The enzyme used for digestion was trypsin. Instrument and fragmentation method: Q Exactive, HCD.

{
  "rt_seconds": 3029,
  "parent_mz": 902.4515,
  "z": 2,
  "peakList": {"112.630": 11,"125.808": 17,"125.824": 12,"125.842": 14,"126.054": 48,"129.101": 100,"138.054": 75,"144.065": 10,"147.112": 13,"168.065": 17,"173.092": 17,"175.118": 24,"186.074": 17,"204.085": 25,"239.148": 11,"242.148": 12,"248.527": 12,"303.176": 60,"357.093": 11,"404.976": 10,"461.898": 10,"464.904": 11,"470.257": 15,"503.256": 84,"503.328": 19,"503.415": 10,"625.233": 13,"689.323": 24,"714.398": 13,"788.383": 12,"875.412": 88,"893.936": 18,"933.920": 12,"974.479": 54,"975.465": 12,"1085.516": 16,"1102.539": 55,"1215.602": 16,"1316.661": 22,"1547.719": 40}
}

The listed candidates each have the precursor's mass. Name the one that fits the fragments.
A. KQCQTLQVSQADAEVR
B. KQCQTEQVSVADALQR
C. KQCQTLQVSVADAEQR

(C)
The counts of b and y ions that match are 8 for A, 4 for B and 10 for C.

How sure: 0.99
Peaks accounted for: 175.118 is y1, 239.148 is b2-H2O, 242.148 is internal LQ, 303.176 is y2, 503.256 is y4, 689.323 is y6, 788.383 is y7, 875.412 is y8, 893.936 is p-NH3++, 974.479 is y9, 1085.516 is y10-NH3, 1102.539 is y10, 1215.602 is y11, 1316.661 is y12, 1547.719 is y14